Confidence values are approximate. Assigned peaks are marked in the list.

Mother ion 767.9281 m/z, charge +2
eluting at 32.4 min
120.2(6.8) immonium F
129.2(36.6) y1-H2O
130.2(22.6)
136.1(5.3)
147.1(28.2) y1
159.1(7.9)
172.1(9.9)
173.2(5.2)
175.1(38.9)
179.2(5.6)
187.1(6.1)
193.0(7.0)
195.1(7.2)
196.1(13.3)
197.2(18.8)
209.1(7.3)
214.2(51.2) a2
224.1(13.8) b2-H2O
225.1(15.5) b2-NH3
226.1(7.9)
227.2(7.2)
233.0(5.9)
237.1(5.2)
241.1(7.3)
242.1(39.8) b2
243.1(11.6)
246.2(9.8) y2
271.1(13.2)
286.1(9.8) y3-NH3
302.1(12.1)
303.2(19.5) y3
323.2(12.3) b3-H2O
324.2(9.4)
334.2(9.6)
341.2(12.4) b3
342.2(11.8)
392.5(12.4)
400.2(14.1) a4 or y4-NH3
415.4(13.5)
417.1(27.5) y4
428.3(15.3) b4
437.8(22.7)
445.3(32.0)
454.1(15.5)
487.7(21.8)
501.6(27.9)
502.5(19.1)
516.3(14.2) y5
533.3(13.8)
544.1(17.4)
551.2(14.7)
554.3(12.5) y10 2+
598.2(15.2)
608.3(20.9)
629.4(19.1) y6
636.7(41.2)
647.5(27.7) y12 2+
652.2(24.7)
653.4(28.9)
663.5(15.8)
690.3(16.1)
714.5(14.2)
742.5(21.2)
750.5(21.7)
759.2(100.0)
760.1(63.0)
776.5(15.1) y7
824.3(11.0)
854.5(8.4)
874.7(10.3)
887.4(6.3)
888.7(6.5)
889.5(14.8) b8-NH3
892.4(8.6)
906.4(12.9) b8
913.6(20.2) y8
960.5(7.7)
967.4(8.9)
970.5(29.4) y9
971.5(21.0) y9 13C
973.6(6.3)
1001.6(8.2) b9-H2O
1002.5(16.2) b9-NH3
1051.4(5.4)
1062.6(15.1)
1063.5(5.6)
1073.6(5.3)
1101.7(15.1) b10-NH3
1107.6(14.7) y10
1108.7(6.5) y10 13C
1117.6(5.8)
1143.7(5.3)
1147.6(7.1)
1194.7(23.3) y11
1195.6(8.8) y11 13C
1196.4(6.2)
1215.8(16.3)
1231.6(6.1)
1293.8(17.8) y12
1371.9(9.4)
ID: QLVSHGHFLVNGVK 0.99
Modifications: none
Calculated mass: 1533.8416 Da
Explained intensity: 38%
Bonds covered: 12 of 13
Protein match: Small ribosomal subunit protein uS4 (rpsD, A0QSL7)
Protein's organism: Mycolicibacterium smegmatis

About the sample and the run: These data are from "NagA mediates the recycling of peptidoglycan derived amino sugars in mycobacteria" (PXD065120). Sample: Mycolicibacterium smegmatis. Sample details: material: whole cells; medium: Middlebrook 7H9; time: mid-exponential phase (OD600 0.8); genotype: nagA deletion mutant. Digestion of the proteins employed trypsin. Acquisition instrument: Orbitrap Fusion. Fragment tolerance: 0.5 m/z.